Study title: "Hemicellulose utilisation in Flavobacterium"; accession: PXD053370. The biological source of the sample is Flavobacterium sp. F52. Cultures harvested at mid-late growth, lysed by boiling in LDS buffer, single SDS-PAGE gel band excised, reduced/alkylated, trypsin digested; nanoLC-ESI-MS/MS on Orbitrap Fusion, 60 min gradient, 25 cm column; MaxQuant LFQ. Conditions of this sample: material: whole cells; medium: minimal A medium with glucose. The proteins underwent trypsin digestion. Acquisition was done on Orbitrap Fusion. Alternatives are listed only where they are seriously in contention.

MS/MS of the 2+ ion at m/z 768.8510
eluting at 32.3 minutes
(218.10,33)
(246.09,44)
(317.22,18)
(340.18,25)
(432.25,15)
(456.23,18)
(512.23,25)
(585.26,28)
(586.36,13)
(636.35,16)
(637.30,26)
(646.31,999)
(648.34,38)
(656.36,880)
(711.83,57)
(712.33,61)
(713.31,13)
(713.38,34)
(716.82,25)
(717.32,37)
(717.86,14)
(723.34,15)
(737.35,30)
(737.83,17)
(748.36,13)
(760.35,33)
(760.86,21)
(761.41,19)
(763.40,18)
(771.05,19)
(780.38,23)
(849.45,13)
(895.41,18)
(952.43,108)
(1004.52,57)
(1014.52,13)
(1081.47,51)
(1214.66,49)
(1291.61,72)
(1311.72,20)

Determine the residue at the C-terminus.
Lysine, written K.

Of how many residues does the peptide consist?
14 residues long.

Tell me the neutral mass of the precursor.
It comes to 1535.687 Da, via (m/z − 1.00728) × 2.

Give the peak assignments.
317.22 (y3) | 432.25 (y4) | 780.38 (y7) | 895.41 (y8) | 952.43 (y9) | 1081.47 (y10) | 1291.61 (y12) | 646.31 (y12++) | 711.83 (y13++) | 246.09 (b2) | 456.23 (b4) | 585.26 (b5) | 637.30 (y12-H2O++) | 218.10 (a2) | 760.35 (parent-NH3++) | 340.18 (int PLE) | 512.23 (int PLEGD) | 712.33 (y13++ 13C)

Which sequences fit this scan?
NMPLEGDSNFDGLK, probability 0.99

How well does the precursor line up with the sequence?
Error -3.4 ppm vs. calculated m/z 768.8536.

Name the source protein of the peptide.
D-isomer specific 2-hydroxyacid dehydrogenase (NU08_3913, A0A444VTN4, Flavobacterium anhuiense), residues 122 to 135.

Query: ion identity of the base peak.
m/z 646.31 represents y12++, namely the last 12 residues (PLEGDSNFDGLK), charge 2+.

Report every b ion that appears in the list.
b2, b4 and b5.